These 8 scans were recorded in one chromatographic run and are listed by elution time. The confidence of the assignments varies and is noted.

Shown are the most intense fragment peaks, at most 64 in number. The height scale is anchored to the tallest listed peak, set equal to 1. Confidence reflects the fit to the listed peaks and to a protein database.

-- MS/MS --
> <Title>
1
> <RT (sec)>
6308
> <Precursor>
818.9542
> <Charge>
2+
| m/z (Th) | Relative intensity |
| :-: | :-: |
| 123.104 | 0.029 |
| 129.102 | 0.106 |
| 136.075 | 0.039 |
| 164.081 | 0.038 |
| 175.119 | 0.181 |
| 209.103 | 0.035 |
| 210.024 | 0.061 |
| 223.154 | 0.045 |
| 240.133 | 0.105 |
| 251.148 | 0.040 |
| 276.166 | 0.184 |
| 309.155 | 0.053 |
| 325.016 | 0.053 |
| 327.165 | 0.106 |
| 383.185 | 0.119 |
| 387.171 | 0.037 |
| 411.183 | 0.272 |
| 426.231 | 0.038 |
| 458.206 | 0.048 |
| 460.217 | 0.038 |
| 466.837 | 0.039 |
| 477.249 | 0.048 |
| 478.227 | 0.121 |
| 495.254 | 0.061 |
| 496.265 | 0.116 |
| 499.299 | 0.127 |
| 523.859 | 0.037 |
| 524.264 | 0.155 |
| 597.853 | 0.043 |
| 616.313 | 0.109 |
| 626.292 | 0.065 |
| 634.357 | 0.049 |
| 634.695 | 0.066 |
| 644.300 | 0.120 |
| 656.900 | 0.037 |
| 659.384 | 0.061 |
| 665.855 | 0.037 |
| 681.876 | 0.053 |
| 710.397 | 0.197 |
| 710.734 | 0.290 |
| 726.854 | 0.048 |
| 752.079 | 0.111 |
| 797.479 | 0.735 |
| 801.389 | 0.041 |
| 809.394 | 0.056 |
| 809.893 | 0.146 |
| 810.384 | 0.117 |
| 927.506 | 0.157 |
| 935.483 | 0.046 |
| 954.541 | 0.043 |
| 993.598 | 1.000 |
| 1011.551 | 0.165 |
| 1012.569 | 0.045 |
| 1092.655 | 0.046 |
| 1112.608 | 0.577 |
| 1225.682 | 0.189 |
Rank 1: [Gln->pyro-Glu]-QKSMSVPVPPLETLK 0.90
Elemental formula: C74H125N17O22S
Bond coverage: 6 of 14
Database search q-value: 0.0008
Source protein: Pyruvate dehydrogenase E1 component (aceE, Q59637)
Residues: 461-475
Marked peaks:
  993.598 y9
  797.479 y7
  644.300 b6
  616.313 a6
  327.165 b3
  129.102 y1-H2O
  240.133 b2
  626.292 b6-H2O
  309.155 b3-H2O
  458.206 b4
  1092.655 y10

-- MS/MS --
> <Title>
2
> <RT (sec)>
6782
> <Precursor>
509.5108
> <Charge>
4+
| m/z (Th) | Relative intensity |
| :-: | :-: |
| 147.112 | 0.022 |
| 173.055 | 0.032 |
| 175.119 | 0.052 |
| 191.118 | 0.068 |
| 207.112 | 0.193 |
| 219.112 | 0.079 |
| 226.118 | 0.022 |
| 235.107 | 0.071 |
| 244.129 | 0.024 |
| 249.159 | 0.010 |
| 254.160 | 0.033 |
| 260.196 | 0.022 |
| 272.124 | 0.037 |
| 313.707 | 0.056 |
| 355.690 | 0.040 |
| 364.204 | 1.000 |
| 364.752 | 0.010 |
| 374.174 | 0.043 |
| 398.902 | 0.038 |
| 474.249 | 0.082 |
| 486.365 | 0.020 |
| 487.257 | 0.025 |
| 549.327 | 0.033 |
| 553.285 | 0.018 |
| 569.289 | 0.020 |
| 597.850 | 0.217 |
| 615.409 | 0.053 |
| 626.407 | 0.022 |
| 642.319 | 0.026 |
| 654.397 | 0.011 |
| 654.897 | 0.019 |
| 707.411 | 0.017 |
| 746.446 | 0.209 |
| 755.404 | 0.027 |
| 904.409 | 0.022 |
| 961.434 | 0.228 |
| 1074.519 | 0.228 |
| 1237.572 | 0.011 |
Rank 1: AYIGAERIDGFDPRPMAR 0.60
Marked peaks:
  364.204 y6++
  207.112 a2
  474.249 y4
  235.107 b2
  175.119 y1
  355.690 y6-NH3++
  254.160 PR internal
  173.055 DG internal

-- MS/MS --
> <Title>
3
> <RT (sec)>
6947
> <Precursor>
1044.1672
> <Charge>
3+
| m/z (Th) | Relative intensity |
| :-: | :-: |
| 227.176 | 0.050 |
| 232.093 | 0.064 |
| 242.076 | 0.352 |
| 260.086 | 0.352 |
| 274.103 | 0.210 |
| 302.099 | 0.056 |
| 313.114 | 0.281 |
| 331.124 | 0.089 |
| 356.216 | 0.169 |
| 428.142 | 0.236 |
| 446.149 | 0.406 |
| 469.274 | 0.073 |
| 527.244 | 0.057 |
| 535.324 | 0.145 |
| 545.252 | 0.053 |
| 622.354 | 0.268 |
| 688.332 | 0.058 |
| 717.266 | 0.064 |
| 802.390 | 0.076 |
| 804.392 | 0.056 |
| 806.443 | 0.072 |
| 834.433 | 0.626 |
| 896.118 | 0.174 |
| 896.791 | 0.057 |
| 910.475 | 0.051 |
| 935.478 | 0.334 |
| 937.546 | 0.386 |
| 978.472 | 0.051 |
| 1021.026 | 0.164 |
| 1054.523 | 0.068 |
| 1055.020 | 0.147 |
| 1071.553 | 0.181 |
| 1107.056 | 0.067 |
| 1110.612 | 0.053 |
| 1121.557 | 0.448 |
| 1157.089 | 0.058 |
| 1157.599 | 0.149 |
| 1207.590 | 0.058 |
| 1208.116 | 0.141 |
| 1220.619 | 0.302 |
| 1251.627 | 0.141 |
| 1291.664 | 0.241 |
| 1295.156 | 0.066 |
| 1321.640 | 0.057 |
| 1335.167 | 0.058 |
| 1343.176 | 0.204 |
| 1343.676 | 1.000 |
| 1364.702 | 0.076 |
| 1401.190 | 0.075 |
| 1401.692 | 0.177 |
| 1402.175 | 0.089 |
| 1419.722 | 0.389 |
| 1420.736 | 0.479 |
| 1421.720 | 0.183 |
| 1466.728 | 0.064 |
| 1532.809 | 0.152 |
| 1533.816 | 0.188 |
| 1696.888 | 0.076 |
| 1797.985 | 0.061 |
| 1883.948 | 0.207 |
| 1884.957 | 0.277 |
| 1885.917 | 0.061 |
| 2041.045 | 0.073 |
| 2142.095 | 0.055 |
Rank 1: DGSADPSSTTATGVSTYLGAAVWTPDSPYKK 0.99
Elemental formula: C137H208N34O50
Bond coverage: 15 of 30
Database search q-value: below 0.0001
Source protein: Membrane protein insertase YidC (yidC, Q9HT06)
Residues: 240-270
Marked peaks:
  834.433 y7
  1420.736 y13 isotope
  1121.557 y9
  446.149 b5
  1419.722 y13
  260.086 b3
  242.076 b3-H2O
  935.478 y8
  1220.619 y10
  313.114 b4-H2O
  1884.957 y17 isotope
  622.354 y5
  1291.664 y11
  428.142 b5-H2O
  274.103 SAD internal
  1883.948 y17
  1343.176 y26++
  1533.816 y14 isotope
  1532.809 y14
  1157.599 y22++ isotope
  535.324 y4
  331.124 b4
  717.266 b8
  232.093 a3
  688.332 PDSPYK internal
  1157.089 y22++
  545.252 PSSTTA internal

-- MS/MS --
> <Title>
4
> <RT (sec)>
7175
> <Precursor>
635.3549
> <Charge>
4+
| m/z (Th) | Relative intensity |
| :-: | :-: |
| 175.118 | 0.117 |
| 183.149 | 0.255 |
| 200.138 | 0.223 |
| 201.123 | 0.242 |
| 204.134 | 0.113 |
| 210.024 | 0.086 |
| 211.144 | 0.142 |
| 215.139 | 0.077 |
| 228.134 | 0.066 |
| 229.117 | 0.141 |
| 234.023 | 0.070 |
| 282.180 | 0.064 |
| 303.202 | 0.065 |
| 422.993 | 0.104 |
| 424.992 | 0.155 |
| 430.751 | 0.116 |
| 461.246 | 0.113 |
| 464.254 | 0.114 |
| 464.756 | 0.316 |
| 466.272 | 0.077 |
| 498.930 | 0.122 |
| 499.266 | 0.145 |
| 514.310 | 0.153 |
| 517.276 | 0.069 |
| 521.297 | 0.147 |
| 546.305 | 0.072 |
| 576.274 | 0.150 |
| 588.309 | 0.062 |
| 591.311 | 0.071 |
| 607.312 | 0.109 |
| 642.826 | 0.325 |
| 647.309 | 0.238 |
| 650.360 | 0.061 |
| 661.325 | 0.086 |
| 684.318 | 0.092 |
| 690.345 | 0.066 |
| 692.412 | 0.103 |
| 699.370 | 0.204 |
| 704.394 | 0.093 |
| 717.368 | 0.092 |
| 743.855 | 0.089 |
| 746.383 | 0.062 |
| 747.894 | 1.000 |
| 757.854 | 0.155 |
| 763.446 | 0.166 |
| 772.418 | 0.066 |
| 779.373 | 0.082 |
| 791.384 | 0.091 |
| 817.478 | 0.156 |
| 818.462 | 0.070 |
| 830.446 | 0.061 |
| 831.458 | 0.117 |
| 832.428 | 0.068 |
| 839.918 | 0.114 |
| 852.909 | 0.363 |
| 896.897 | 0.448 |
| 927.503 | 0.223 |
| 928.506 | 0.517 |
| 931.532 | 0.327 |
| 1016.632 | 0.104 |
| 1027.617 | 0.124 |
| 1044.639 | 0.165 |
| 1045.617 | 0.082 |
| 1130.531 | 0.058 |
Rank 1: LPRLPDAPALPLAC[Carbamidomethyl]APESIRQPR 0.90
Elemental formula: C112H188N34O31S
Bond coverage: 10 of 22
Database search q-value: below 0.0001
Source protein: Pyochelin synthetase PchE (pchE, G3XCV2)
Residues: 295-317
Marked peaks:
  747.894 y13++
  931.532 b9
  642.826 y11++
  183.149 a2
  699.370 y12++
  763.446 b7
  499.266 y13+++ isotope
  211.144 b2
  498.930 y13+++
  175.118 y1
  430.751 b8++
  607.312 y10++
  692.412 b6
  466.272 b9++
  818.462 b16-H2O++
  282.180 PAL internal
  650.360 PRLPDA internal

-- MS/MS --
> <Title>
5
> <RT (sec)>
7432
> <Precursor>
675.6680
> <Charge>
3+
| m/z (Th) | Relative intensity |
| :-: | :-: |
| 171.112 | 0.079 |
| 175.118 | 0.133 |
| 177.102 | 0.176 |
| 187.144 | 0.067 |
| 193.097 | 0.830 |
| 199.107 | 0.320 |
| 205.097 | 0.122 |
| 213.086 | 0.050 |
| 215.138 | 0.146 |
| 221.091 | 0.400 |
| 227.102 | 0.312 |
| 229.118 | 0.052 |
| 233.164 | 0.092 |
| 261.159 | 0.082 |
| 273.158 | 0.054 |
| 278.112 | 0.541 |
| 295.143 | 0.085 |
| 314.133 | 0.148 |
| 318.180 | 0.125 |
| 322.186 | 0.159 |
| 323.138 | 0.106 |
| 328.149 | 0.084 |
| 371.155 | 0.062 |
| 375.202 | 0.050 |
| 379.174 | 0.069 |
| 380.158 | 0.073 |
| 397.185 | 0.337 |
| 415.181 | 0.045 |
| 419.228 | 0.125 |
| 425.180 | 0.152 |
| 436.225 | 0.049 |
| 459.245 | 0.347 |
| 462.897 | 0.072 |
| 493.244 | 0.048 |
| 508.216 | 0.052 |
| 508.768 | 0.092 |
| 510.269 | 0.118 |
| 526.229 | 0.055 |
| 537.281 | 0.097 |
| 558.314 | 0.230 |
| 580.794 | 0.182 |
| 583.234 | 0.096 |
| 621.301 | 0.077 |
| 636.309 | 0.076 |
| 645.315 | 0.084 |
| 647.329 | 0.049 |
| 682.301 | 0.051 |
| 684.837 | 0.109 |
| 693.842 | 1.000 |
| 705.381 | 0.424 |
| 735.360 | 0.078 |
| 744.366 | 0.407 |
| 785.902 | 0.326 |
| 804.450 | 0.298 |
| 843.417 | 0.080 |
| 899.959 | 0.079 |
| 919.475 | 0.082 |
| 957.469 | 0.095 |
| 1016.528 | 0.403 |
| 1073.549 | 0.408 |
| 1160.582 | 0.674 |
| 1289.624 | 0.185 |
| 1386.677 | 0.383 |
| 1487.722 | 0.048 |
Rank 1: GYGFITPESGPDVFVHFR 0.99
Elemental formula: C96H133N23O26
Bond coverage: 16 of 17
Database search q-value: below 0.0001
Source protein: Probable cold-shock protein (PA0456, Q9I662)
Residues: 16-33
Marked peaks:
  693.842 y12++
  193.097 a2
  1160.582 y10
  278.112 b3
  705.381 y5
  1073.549 y9
  744.366 y13++
  1016.528 y8
  221.091 b2
  1386.677 y12
  459.245 y3
  397.185 a4
  199.107 TP internal
  227.102 PE internal
  804.450 y6
  558.314 y4
  1289.624 y11
  580.794 y10++
  177.102 GF-CO internal
  322.186 y2
  425.180 b4
  314.133 PES internal
  215.138 IT internal
  175.118 y1
  419.228 GFIT internal
  318.180 GFI internal
  205.097 GF internal
  684.837 y12-H2O++
  537.281 y9++
  583.234 PESGPD internal
  233.164 FI-CO internal
  508.768 y8++
  645.315 y11++
  328.149 TPE internal
  261.159 FI internal
  919.475 y7
  171.112 TP-CO internal
  735.360 y13-H2O++
  621.301 b6-H2O
  636.309 y11-H2O++
  187.144 IT-CO internal
  371.155 PESG internal
  213.086 PD internal
  1487.722 y13
  415.181 TPES internal

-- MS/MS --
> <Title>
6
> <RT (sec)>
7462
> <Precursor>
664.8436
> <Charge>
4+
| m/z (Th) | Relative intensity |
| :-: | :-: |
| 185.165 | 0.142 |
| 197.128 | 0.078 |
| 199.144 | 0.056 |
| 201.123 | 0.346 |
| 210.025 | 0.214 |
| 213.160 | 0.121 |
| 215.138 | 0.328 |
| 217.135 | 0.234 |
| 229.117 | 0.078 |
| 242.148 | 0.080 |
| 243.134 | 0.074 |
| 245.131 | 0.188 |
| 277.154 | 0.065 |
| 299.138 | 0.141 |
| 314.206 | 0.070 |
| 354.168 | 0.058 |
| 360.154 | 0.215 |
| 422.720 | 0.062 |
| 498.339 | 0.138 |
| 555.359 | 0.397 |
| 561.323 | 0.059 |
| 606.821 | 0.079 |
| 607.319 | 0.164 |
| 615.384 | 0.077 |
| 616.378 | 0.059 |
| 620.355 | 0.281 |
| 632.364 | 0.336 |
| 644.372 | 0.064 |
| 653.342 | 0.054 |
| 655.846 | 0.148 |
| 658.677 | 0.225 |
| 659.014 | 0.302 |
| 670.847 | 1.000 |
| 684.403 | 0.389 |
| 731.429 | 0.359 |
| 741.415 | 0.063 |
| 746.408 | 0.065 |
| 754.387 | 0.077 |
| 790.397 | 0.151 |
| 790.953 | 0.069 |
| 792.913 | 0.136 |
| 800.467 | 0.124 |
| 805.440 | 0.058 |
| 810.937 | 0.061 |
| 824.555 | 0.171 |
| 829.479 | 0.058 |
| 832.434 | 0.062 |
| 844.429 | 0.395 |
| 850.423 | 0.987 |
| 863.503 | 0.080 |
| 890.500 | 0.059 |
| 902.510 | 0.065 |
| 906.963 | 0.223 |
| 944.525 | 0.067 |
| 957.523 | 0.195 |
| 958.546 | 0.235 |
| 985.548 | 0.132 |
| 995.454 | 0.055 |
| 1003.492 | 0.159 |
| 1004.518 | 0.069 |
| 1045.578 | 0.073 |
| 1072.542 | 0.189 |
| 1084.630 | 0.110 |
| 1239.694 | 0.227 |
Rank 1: LREEAQRESLQPFDLC[Carbamidomethyl]EGPLLR 0.90
Elemental formula: C114H186N34O37S
Bond coverage: 9 of 21
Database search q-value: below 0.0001
Source protein: Probable non-ribosomal peptide synthetase (PA2402, Q9I179)
Residues: 143-164
Marked peaks:
  670.847 b11++
  850.423 b14++
  555.359 y5
  844.429 y7
  684.403 y6
  906.963 b15++
  360.154 PFD internal
  957.523 y8
  1072.542 y9
  790.397 b20+++
  498.339 y4
  792.913 b13++
  606.821 b10++
  422.720 y7++

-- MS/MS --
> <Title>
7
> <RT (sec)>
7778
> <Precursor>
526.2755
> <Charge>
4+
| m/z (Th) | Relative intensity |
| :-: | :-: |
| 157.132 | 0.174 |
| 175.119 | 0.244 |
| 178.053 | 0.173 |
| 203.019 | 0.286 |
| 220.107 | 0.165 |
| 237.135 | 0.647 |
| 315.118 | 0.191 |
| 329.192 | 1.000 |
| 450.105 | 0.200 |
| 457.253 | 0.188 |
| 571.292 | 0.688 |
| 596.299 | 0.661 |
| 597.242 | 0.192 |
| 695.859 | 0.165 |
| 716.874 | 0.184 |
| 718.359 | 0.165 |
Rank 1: VHNMDPLRDLLQVNQPGR 0.90
Elemental formula: C89H148N30O27S
Bond coverage: 8 of 17
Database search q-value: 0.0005
Source protein: 3,4-dihydroxy-2-butanone 4-phosphate synthase (ribB, Q9HWX4)
Residues: 253-270
Marked peaks:
  329.192 y3
  571.292 y5
  596.299 b10++
  237.135 b2
  175.119 y1
  597.242 b5
  457.253 y4
  716.874 b12++

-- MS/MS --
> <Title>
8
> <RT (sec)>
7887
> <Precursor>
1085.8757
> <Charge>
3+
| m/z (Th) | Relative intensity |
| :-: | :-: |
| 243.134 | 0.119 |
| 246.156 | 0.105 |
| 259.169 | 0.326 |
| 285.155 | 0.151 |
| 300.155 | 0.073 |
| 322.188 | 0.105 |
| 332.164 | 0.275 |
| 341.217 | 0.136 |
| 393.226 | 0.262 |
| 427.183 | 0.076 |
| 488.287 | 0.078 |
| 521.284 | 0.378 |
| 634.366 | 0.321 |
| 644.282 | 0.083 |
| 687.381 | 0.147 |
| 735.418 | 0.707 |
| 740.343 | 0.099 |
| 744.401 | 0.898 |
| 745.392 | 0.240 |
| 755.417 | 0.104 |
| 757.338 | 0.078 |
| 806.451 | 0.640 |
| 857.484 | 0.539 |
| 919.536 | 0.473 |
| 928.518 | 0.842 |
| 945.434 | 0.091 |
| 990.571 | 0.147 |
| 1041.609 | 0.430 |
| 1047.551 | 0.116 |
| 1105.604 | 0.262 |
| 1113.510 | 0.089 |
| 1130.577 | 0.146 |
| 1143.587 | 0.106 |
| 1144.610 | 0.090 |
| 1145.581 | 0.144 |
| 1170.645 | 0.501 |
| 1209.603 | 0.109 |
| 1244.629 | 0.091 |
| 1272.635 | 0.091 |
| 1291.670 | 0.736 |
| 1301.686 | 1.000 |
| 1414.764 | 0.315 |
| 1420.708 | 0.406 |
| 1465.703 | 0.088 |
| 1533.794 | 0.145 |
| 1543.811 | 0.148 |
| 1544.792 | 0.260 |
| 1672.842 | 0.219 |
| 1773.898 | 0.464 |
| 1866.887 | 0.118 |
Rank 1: SIMLGSLAEGTTEVEGFLEGEDALATIQAFR 0.90
Elemental formula: C142H227N35O50S
Bond coverage: 13 of 30
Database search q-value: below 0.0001
Marked peaks:
  1291.670 y12
  735.418 y6
  806.451 y7
  919.536 y8
  1420.708 y13
  521.284 y4
  634.366 y5
  332.164 b3
  393.226 y3
  1105.604 y10
  990.571 y9
  1533.794 y14
  1143.587 b12-H2O
  322.188 y2
  755.417 b8-H2O
  300.155 LEG internal

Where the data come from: The sample analysed here came from Pseudomonas aeruginosa PAO1. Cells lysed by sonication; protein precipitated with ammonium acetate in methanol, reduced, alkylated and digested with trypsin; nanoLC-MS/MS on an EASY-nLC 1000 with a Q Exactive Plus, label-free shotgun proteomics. Conditions of this sample: strain: PAO1; material: cell lysate; medium: iron-starvation medium. The peptides come from proteins digested with trypsin.